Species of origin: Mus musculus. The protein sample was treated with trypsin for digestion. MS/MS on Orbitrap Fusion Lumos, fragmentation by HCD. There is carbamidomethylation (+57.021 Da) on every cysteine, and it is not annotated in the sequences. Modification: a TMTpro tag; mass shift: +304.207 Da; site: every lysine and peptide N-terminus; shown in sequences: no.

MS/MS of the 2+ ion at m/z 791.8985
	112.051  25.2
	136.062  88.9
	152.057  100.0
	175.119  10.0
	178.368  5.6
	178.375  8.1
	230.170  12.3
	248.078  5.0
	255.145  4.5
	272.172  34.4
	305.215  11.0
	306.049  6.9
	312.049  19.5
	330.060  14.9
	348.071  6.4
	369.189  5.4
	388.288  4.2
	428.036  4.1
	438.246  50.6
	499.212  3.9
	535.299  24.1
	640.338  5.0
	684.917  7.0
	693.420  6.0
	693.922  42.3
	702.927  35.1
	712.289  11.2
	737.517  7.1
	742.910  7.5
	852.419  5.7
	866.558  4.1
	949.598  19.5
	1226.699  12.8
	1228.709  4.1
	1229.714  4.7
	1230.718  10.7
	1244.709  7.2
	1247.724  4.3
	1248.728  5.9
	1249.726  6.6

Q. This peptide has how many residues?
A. The peptide has 7 residues.

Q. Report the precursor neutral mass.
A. 1581.782 Da; that is (m/z − 1.00728) times 2.

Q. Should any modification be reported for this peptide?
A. Yes, it is modified: phosphorylation on T3 and phosphorylation on S5.

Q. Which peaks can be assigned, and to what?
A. 175.119 [y1], 255.145 [y2-NH3], 272.172 [y2], 305.215 [whole tag], 438.246 [y4-H3PO4], 737.517 [b1], 742.910 [precursor-H3PO4^2], 866.558 [b2], 949.598 [b3-H3PO4]

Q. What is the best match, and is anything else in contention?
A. KET[Phospho]PS[Phospho]PR
Confidence: near certain

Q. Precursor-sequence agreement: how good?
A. The calculated m/z comes out at 791.8980, for an error of +0.6 ppm.

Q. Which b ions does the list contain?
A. b1 and b2.